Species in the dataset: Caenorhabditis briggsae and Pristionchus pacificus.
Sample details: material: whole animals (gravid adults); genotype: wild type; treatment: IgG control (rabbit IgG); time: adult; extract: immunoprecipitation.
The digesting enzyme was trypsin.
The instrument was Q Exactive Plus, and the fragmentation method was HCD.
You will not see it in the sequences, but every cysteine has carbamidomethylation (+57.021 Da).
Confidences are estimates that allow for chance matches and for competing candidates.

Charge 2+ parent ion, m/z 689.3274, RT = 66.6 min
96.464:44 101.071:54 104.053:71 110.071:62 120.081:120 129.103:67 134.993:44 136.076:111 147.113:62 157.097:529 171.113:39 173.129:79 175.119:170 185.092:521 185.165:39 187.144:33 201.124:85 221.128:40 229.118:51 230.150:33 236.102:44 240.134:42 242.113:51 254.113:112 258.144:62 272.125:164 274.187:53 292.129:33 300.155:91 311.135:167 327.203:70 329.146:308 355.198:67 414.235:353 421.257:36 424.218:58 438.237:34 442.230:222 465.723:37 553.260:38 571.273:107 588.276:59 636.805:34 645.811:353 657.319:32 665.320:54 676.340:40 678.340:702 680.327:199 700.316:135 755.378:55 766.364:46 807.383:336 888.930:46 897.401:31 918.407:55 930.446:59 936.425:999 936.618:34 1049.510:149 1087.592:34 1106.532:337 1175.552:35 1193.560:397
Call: SPSGIEEPCFVR
ID confidence: 99%
PTMs: only the fixed ones; Error: +0.6 ppm; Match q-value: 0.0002; Protein match: Fln-1 (WBGene00111046, A0A2A6C239); Location: 1854-1865; Taxon: Pristionchus pacificus
Fragment matches:
96.464 44 unassigned
101.071 54 unassigned
104.053 71 unassigned
110.071 62 unassigned
120.081 120 immonium F
129.103 67 unassigned
134.993 44 unassigned
136.076 111 unassigned
147.113 62 unassigned
157.097 529 a2
171.113 39 internal GI
173.129 79 unassigned
175.119 170 y1
185.092 521 b2
185.165 39 unassigned
187.144 33 unassigned
201.124 85 unassigned
221.128 40 unassigned
229.118 51 unassigned
230.150 33 unassigned
236.102 44 unassigned
240.134 42 internal SGI-H2O
242.113 51 internal PSG
254.113 112 b3-H2O
258.144 62 internal SGI
272.125 164 b3
274.187 53 y2
292.129 33 unassigned
300.155 91 internal GIE
311.135 167 b4-H2O
327.203 70 unassigned
329.146 308 b4
355.198 67 internal PSGI
414.235 353 a5
421.257 36 y3
424.218 58 b5-H2O
438.237 34 unassigned
442.230 222 b5
465.723 37 unassigned
553.260 38 b6-H2O
571.273 107 b6
588.276 59 y10-H2O++
636.805 34 y11-H2O++
645.811 353 y11++
657.319 32 unassigned
665.320 54 unassigned
676.340 40 unassigned
678.340 702 y5
680.327 199 prec-H2O++
700.316 135 b7
755.378 55 unassigned
766.364 46 unassigned
807.383 336 y6
888.930 46 unassigned
897.401 31 unassigned
918.407 55 y7-H2O
930.446 59 unassigned
936.425 999 y7
936.618 34 unassigned
1049.510 149 y8
1087.592 34 unassigned
1106.532 337 y9
1175.552 35 y10-H2O
1193.560 397 y10